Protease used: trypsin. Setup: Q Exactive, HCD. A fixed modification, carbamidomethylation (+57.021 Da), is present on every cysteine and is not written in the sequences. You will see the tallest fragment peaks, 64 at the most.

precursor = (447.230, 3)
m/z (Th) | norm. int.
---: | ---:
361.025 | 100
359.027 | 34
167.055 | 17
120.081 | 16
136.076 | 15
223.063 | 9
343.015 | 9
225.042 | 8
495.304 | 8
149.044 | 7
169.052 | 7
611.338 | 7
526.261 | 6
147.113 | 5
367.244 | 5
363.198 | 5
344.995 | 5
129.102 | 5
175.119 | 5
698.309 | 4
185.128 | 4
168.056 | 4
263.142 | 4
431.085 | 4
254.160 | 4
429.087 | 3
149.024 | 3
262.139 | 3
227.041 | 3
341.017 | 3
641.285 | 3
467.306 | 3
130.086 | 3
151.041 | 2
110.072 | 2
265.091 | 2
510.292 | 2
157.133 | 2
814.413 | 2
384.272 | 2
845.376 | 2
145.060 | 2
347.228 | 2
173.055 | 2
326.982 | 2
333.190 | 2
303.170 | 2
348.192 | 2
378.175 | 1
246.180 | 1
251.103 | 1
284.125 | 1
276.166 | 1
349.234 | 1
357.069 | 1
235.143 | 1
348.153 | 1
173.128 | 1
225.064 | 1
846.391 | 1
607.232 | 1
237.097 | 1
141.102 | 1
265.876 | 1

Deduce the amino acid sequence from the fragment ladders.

The 3+ precursor at m/z 447.230 corresponds to a neutral mass of 1338.668 Da.

y ions: C-terminus first, starting mass water plus a proton (19.018):
y1 175.119: +156.101 = R
y2 276.166: +101.047 = T
y3 363.198: +87.032 = S
y4 526.261: +163.063 = Y
y5 641.285: +115.024 = D
y6 698.309: +57.024 = G
y7 845.376: +147.067 = F
From the last y ion to the intact peptide (MH+): 494.30 = a stretch of undetermined residues

b series, N-terminal end first, starting from the mass of a proton (1.007):
b2 254.160: +253.153 = a gap, perhaps P + R
b3 367.244: +113.084 = L/I
b4 495.304: +128.060 = Q
b? 814.413: +319.109 = a stretch of undetermined residues

What the steps support is {253.153}LQFGDYSTR; they leave the rest open. Any L could be I.

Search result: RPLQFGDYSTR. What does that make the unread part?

253.153: RP, 253.154 by calculation
Calculated mass 1338.668 Da; observed 1338.668 Da.

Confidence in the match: 99%
Fragment annotation: 175.119 = y1, 276.166 = y2, 363.198 = y3, 526.261 = y4, 641.285 = y5, 698.309 = y6, 845.376 = y7, 254.160 = b2, 367.244 = b3, 495.304 = b4, 814.413 = b7, 349.234 = b3-H2O, 467.306 = a4, 120.081 = F immonium, 136.076 = Y immonium